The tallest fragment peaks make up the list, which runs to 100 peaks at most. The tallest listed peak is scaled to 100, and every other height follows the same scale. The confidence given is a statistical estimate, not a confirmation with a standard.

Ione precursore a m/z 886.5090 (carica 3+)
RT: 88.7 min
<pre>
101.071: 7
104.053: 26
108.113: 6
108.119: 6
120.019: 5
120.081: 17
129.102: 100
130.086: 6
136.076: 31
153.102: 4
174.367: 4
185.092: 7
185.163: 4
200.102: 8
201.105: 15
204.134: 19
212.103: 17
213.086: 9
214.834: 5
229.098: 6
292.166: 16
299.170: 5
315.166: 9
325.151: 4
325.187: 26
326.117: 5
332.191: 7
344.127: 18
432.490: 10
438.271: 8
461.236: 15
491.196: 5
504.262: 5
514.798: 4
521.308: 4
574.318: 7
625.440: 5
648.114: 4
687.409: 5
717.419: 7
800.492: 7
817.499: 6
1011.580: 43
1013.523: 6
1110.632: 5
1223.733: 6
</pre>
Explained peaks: 204.134 is y2 +GK | 332.191 is y3 +Q | 461.236 is y4 +E | 574.318 is y5 +L | 687.409 is y6 +L | 800.492 is y7 +I | 1011.580 is y9 +PN | 1223.733 is y11 +IV | 213.086 is b2 +DP | 344.127 is b3 +M | 491.196 is b4 +F | 129.102 is y1-H2O | 130.086 is y1-NH3 | 315.166 is y3-NH3 | 326.117 is b3-H2O | 185.092 is a2 | 200.102 is int. AQ | 201.105 is int. PM-CO | 212.103 is int. PN | 229.098 is int. PM | 292.166 is int. YK | 299.170 is int. VAQ | 325.187 is int. PNI | 438.271 is int. PNIL | 504.262 is int. PMFK | 101.071 is immonium Q | 104.053 is immonium M | 120.081 is immonium F | 136.076 is immonium Y
Top candidate: DPMFKLVAQLYKIVPNILLEQGK - 0.99
Modifications: none
Molecular formula: C125H205N29O32S
Matched intensity: 84%
Cleavages seen: 11 of 22
Species: Mus musculus
Neutral mass: 2656.505 Da

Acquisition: This sample is of Mus musculus origin. Conditions of this sample: strain: C57BL/6J; material: hippocampus; time: 7 days after status epilepticus induction. Peptides were generated by digestion with trypsin. Acquisition was done on Q Exactive.